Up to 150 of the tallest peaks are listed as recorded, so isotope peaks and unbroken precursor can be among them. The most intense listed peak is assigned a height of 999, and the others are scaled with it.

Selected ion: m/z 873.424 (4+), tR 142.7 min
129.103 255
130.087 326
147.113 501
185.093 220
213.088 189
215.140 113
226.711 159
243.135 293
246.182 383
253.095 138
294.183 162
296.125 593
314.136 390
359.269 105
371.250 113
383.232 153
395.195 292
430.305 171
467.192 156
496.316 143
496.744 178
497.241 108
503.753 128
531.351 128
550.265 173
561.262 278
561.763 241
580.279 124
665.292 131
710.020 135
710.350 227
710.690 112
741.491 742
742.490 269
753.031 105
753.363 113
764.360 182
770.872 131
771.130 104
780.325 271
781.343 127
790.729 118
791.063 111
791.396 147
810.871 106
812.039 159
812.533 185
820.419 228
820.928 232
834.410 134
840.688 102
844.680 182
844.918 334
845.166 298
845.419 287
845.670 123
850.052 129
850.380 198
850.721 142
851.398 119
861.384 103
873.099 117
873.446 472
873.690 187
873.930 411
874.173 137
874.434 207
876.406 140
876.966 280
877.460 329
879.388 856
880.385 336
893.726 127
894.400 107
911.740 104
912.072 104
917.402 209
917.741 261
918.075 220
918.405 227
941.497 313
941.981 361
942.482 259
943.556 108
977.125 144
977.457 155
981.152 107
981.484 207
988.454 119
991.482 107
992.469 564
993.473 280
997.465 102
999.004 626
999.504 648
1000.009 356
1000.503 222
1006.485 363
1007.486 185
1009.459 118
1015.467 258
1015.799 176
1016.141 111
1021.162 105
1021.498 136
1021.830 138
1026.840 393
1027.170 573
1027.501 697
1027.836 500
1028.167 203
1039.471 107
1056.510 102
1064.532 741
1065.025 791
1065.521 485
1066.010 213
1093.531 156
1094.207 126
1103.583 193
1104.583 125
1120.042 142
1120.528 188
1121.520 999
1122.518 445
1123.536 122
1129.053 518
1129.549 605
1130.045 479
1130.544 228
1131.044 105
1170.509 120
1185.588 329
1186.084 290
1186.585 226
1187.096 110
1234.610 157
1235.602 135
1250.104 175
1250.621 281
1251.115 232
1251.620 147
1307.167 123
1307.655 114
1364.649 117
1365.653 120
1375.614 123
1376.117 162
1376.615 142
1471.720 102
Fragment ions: y_1-H2O (129.103) | y_1-NH3 (130.087) | y_1 (147.113) | a_2 (185.093) | b_2 (213.088) | internal LT (215.140) | internal LE (243.135) | y_2 (246.182) | internal HD (253.095) | b_3-H2O (296.125) | b_3 (314.136) | y_3 (359.269) | y_7 2+ (371.250) | internal APLT (383.232) | b_4-H2O (395.195) | y_4 (430.305) | internal VHDD (467.192) | internal PLTAL (496.316) | b_9 2+ (496.744) | y_5 (531.351) | b_5 (550.265) | b_10 2+ (561.262) | b_10 2+ iso1 (561.763) | b_6 (665.292) | y_18 3+ (710.020) | y_18 3+ iso1 (710.350) | y_18 3+ iso2 (710.690) | y_7 (741.491) | y_7 iso1 (742.490) | y_19 3+ (753.031) | y_19 3+ iso1 (753.363) | b_7 (780.325) | y_20 3+ (790.729) | y_20 3+ iso1 (791.063) | y_20 3+ iso2 (791.396) | y_8 (812.533) | y_14 2+ (820.419) | y_14 2+ iso1 (820.928) | b_21 3+ (850.052) | b_21 3+ iso1 (850.380) | b_21 3+ iso2 (850.721) | a_8 (851.398) | b_8-H2O (861.384) | y_15 2+ (876.966) | y_15 2+ iso1 (877.460) | b_8 (879.388) | b_8 iso1 (880.385) | b_22 3+ (893.726) | b_23 3+ (917.402) | b_23 3+ iso1 (917.741) | b_23 3+ iso2 (918.075) | b_23 3+ iso3 (918.405) | y_16 2+ (941.497) | y_9 (943.556) | y_25 3+ (981.152) | y_25 3+ iso1 (981.484) | b_9 (992.469) | b_9 iso1 (993.473) | y_17 2+ (999.004) | y_17 2+ iso1 (999.504) | y_17 2+ iso2 (1000.009) | y_17 2+ iso3 (1000.503) | y_26 3+ (1026.840) | y_26 3+ iso1 (1027.170) | y_26 3+ iso2 (1027.501) | y_26 3+ iso3 (1027.836) | y_18 2+ (1064.532) | y_18 2+ iso1 (1065.025) | y_18 2+ iso2 (1065.521) | y_28 3+ (1093.531) | y_10 (1103.583) | y_10 iso1 (1104.583) | y_19-H2O 2+ (1120.042) | y_19-NH3 2+ (1120.528) | b_10 (1121.520) | b_10 iso1 (1122.518) | y_19 2+ (1129.053) | y_19 2+ iso1 (1129.549) | y_19 2+ iso2 (1130.045) | y_19 2+ iso3 (1130.544) | y_20 2+ (1185.588) | y_20 2+ iso1 (1186.084) | y_20 2+ iso2 (1186.585) | y_20 2+ iso3 (1187.096) | b_11 (1234.610) | y_21 2+ (1250.104) | b_23 2+ (1375.614) | b_23 2+ iso1 (1376.117) | b_23 2+ iso2 (1376.615)
Candidate: DPTVHDDVLELEMDELNRHEC[Carbamidomethyl]MAPLTALVK, 0.99
Modifications: carbamidomethylation on C21 | Formula: C148H240N40O51S3 | Intensity explained: 71% | Bond coverage: 24 of 29 | From protein: DNA-dependent protein kinase catalytic subunit (PRKDC, P78527) | Protein positions: 2073-2102 | Neutral mass: 3489.667 Da

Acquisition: Sample species: Homo sapiens. The study asks how G-quadruplex structures in core promoter DNA influence transcription by identifying nuclear proteins that bind a biotin-labeled G4-forming core promoter DNA. Pull-downs with HEK293T nuclear extract were done with or without the G4-stabilizing ligand TMPyP4 (20 µM). Recorded for this sample: strain: HEK293T; material: nuclear extract; extract: pull-down with biotinylated G4-containing core promoter DNA; treatment: vehicle (DMSO). Digestion enzyme: trypsin. The measurements used Orbitrap Exploris 480 as the mass spectrometer and HCD for fragmentation.